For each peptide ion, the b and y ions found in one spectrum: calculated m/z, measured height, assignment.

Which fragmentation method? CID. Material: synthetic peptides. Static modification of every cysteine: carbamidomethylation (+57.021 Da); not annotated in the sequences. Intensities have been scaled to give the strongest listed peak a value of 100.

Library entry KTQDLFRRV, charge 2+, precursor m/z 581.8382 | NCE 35
467.267=25.0 "y(7)++"
473.235=75.0 "b(4)"
517.791=25.0 "y(8)++"
523.299=100.0 "b(8)++"
690.441=75.0 "y(5)"

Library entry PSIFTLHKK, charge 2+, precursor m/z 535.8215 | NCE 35
185.092=20.0 "b(2)"
275.208=17.8 "y(2)"
298.176=15.6 "b(3)"
398.721=4.4 "b(7)++"
412.267=24.4 "y(3)"
443.779=24.4 "y(7)++"
445.245=11.1 "b(4)"
462.769=42.2 "b(8)++"
487.295=44.4 "y(8)++"
525.351=22.2 "y(4)"
626.398=46.7 "y(5)"
659.376=4.4 "b(6)"
773.467=100.0 "y(6)"
796.435=35.5 "b(7)"
886.551=44.4 "y(7)"
924.530=51.1 "b(8)"
973.583=26.7 "y(8)"

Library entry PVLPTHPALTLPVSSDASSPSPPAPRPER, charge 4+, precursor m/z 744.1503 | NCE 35
310.213=4.0 "b(3)"
336.186=1.0 "y(9)+++"
407.265=5.0 "b(4)"
450.237=1.0 "y(13)+++"
460.259=3.0 "y(8)++"
463.777=5.0 "b(9)++"
514.300=10.0 "b(10)++"
552.301=20.0 "y(10)++"
557.315=6.0 "y(4)"
570.842=9.0 "b(11)++"
595.817=14.0 "y(11)++"
611.974=45.0 "y(18)+++"
619.369=4.0 "b(12)++"
639.333=19.0 "y(12)++"
645.372=6.0 "b(6)"
649.669=9.0 "y(19)+++"
668.903=5.0 "b(13)++"
674.852=26.0 "y(13)++"
683.352=3.0 "y(20)+++"
712.419=6.0 "b(14)++"
721.046=5.0 "y(21)+++"
725.405=4.0 "y(6)"
732.365=13.0 "y(14)++"
775.882=27.0 "y(15)++"
777.076=24.0 "y(23)+++"
813.462=9.0 "b(8)"
819.398=32.0 "y(16)++"
822.458=4.0 "y(7)"
848.967=5.0 "b(17)++"
856.445=4.0 "y(25)+++"
858.462=3.0 "b(26)+++"
868.932=7.0 "y(17)++"
888.796=39.0 "y(26)+++"
890.813=2.0 "b(27)+++"
892.483=6.0 "b(18)++"
917.458=100.0 "y(18)++"
919.511=4.0 "y(8)"
926.546=44.0 "b(9)"
933.827=1.0 "b(28)+++"
935.999=4.0 "b(19)++"
959.514=8.0 "y(28)+++"
974.000=9.0 "y(19)++"
1006.543=1.0 "y(9)"
1024.524=9.0 "y(20)++"
1027.594=6.0 "b(10)"
1081.066=8.0 "y(21)++"
1116.585=3.0 "y(22)++"
1140.678=17.0 "b(11)"
1165.111=8.0 "y(23)++"

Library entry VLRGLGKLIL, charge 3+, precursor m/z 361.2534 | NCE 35
132.102=14.0 "y(1)"
185.134=11.0 "b(3)++"
213.160=5.0 "b(2)"
245.186=1.0 "y(2)"
270.187=6.0 "b(5)++"
272.197=2.0 "y(5)++"
298.698=2.0 "b(6)++"
369.261=3.0 "b(3)"
419.287=11.0 "b(8)++"
426.282=6.0 "b(4)"
435.300=40.0 "y(8)++"
475.829=100.0 "b(9)++"
486.365=1.0 "y(4)"
491.842=96.0 "y(9)++"
539.366=4.0 "b(5)"
543.386=18.0 "y(5)"
596.388=1.0 "b(6)"
724.483=3.0 "b(7)"

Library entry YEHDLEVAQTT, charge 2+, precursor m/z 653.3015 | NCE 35
221.113=18.6 "y(2)"
293.113=2.3 "b(2)"
349.172=14.0 "y(3)"
420.209=14.0 "y(4)"
430.172=7.0 "b(3)"
479.219=5.8 "b(8)++"
519.277=15.1 "y(5)"
543.249=23.3 "b(9)++"
545.199=33.7 "b(4)"
571.770=9.3 "y(10)++"
593.772=100.0 "b(10)++"
658.283=10.5 "b(5)"
761.404=1.2 "y(7)"
787.326=37.2 "b(6)"
876.431=1.2 "y(8)"
886.394=91.8 "b(7)"
957.431=53.5 "b(8)"
1013.490=1.2 "y(9)"
1085.490=74.4 "b(9)"
1186.537=2.3 "b(10)"

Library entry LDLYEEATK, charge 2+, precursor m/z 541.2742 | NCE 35
229.118=26.0 "b(2)"
248.160=4.0 "y(2)"
319.198=4.0 "y(3)"
342.202=16.0 "b(3)"
427.219=20.0 "y(7)++"
448.240=12.0 "y(4)"
484.732=11.0 "y(8)++"
505.266=15.0 "b(4)"
577.283=53.0 "y(5)"
634.308=5.0 "b(5)"
740.346=91.0 "y(6)"
763.351=3.0 "b(6)"
834.388=4.0 "b(7)"
853.430=100.0 "y(7)"
935.436=3.0 "b(8)"
968.457=15.0 "y(8)"

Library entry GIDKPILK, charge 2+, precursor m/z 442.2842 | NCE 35
147.113=13.0 "y(1)"
171.113=14.0 "b(2)"
260.197=10.0 "y(2)"
286.140=8.0 "b(3)"
299.718=6.0 "y(5)++"
357.231=53.0 "y(6)++"
373.281=2.0 "y(3)"
414.235=11.0 "b(4)"
470.334=35.0 "y(4)"
511.287=1.0 "b(5)"
598.429=29.0 "y(5)"
624.372=16.0 "b(6)"
713.456=100.0 "y(6)"
737.456=49.0 "b(7)"

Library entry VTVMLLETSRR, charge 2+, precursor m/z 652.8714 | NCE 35
201.123=7.6 "b(2)"
300.192=8.9 "b(3)"
324.675=2.5 "y(5)++"
331.220=5.1 "y(2)"
381.217=8.9 "y(6)++"
418.252=6.3 "y(3)"
431.232=20.3 "b(4)"
437.759=12.7 "y(7)++"
503.279=27.9 "y(8)++"
519.300=69.6 "y(4)"
544.316=24.0 "b(5)"
552.813=64.6 "y(9)++"
565.816=6.3 "b(10)++"
603.337=30.4 "y(10)++"
648.342=2.5 "y(5)"
657.400=3.8 "b(6)"
761.426=26.6 "y(6)"
786.443=7.6 "b(7)"
874.510=13.9 "y(7)"
887.491=3.8 "b(8)"
974.523=1.3 "b(9)"
1005.551=12.7 "y(8)"
1104.619=8.9 "y(9)"
1130.624=100.0 "b(10)"

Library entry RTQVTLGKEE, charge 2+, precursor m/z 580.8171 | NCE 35
258.156=1.0 "b(2)"
277.103=2.0 "y(2)"
386.215=4.0 "b(3)"
405.198=6.0 "y(3)"
442.769=3.0 "b(8)++"
462.219=14.0 "y(4)"
485.283=16.0 "b(4)"
502.767=4.0 "y(9)++"
507.291=100.0 "b(9)++"
575.304=2.0 "y(5)"
586.331=6.0 "b(5)"
676.351=6.0 "y(6)"
699.415=42.0 "b(6)"
756.436=39.0 "b(7)"
775.420=2.0 "y(7)"
884.531=45.0 "b(8)"
1004.526=1.0 "y(9)"

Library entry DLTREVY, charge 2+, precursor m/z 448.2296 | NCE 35
182.081=49.0 "y(1)"
229.118=12.0 "b(2)"
281.150=3.0 "y(2)"
330.166=2.0 "b(3)"
357.693=15.0 "b(6)++"
486.267=2.0 "b(4)"
566.293=4.0 "y(4)"
615.310=6.0 "b(5)"
667.341=36.0 "y(5)"
714.378=100.0 "b(6)"

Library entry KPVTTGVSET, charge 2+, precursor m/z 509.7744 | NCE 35
226.155=3.4 "b(2)"
249.108=6.9 "y(2)"
325.223=20.7 "b(3)"
336.140=20.7 "y(3)"
385.724=3.4 "b(8)++"
426.271=17.2 "b(4)"
435.209=6.9 "y(4)"
450.245=48.3 "b(9)++"
492.230=100.0 "y(5)"
527.319=10.3 "b(5)"
584.340=6.9 "b(6)"
593.278=10.3 "y(6)"
683.409=89.6 "b(7)"
694.325=20.7 "y(7)"
770.441=34.5 "b(8)"
899.483=82.8 "b(9)"

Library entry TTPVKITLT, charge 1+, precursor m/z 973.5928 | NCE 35
399.224=1.0 "b(4)"
527.319=3.0 "b(5)"
575.376=6.0 "y(5)"
640.403=27.0 "b(6)"
741.451=16.0 "b(7)"
771.497=17.0 "y(7)"
854.535=100.0 "b(8)"
872.545=2.0 "y(8)"

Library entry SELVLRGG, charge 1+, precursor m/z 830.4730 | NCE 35
289.162=3.0 "y(3)"
330.166=27.0 "b(3)"
402.246=3.0 "y(4)"
429.234=15.0 "b(4)"
501.314=3.0 "y(5)"
542.318=5.0 "b(5)"
614.398=100.0 "y(6)"
698.420=52.0 "b(6)"
743.441=2.0 "y(7)"
755.441=9.0 "b(7)"

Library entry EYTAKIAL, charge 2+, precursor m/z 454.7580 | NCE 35
132.102=50.0 "y(1)"
203.139=84.6 "y(2)"
293.113=23.1 "b(2)"
308.705=46.1 "y(6)++"
316.223=30.8 "y(3)"
389.211=23.1 "b(7)++"
390.237=7.7 "y(7)++"
394.161=7.7 "b(3)"
444.318=100.0 "y(4)"
515.355=53.9 "y(5)"
616.403=84.6 "y(6)"
706.377=3.8 "b(6)"
777.414=19.2 "b(7)"